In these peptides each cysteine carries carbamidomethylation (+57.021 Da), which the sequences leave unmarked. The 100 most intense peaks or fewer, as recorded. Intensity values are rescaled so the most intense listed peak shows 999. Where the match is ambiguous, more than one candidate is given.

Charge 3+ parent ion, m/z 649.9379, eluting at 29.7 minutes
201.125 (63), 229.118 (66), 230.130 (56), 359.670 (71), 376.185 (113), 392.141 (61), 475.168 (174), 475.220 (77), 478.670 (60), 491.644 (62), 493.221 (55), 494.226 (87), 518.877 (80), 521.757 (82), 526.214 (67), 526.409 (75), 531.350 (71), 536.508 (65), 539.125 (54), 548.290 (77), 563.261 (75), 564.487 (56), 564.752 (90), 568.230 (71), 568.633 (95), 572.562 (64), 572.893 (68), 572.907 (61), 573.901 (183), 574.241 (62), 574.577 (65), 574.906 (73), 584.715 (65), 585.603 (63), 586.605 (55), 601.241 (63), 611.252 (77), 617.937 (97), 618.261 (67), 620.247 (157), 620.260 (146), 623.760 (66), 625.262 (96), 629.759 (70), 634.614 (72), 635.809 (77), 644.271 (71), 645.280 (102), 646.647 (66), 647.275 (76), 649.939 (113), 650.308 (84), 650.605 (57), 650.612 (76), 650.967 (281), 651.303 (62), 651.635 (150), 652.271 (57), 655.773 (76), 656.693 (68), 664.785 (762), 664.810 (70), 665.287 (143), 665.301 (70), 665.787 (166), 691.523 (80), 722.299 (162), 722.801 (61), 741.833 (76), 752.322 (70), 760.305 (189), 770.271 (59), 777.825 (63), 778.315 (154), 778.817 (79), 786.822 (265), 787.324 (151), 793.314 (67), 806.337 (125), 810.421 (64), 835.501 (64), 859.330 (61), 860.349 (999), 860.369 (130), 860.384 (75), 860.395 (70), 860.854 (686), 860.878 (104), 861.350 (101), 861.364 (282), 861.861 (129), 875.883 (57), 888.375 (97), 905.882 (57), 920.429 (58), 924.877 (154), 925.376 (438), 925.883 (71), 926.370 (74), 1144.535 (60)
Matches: {"VEFEDPRDAEDAVY[+79.9663]GR": "99%"}
PTMs: phosphorylation on Y14
Explained intensity: 40%
Species: Homo sapiens
Specificity: one end was not made by the enzyme
Order taken from the database: P6-E10, A12-V13, Y14-R16
Matched peaks: 201.125 a2, 229.118 b2, 376.185 b3, 475.168 y3, 573.901 y14+++, 574.241 y14+++ iso1, 574.577 y14+++ iso2, 574.906 y14+++ iso3, 620.260 b5, 644.271 parent-NH3+++, 645.280 y5, 649.939 parent+++, 652.271 b11++, 655.773 y11-H2O++, 664.785 y11++, 665.287 y11++ iso1, 665.787 y11++ iso2, 722.299 y12++, 722.801 y12++ iso1, 760.305 y6, 777.825 y13-H2O++, 778.315 y13-NH3++, 778.817 y13-NH3++ iso1, 786.822 y13++, 787.324 y13++ iso1, 860.349 y14++, 924.877 y15++

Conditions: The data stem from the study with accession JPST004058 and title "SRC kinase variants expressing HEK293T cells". The sample was taken from Homo sapiens. Sample conditions: strain: HEK293T; material: cell lysate; extract: TiO2 phosphopeptide enrichment. Digested with trypsin.